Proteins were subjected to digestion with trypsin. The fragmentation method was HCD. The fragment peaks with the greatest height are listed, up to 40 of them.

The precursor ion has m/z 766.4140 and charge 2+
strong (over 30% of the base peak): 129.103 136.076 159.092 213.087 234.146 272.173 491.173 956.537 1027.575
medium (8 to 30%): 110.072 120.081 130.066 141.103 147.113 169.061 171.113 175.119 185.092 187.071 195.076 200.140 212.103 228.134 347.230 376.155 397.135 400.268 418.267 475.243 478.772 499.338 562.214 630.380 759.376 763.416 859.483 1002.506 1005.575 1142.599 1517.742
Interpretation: NPDSINFNVIAISK
Match probability: 0.90
Modifications: none | Chemical formula: C68H110N18O22 | Precursor mass error: +6.0 ppm | Intensity explained: 22% | Bonds covered: 6 of 13 | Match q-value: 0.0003
Identified fragments:
- immonium F, 120.081
- y1-H2O, 129.103
- y1, 147.113
- b2-NH3, 195.076
- b2, 212.103
- y2, 234.146
- y3, 347.230
- b4-NH3, 397.135
- y4, 418.267
- y9, 1005.575
Likely co-fragmented peptide: EGAPTAVSHGLWLNIPDYDAPTQMVKPR [z=4] - y1 175.119, b2 187.071, y2 272.173, y3 400.268, y4 499.338, y5 630.380, y7 859.483, y8 956.537, y9 1027.575, y10 1142.599, y13 1517.742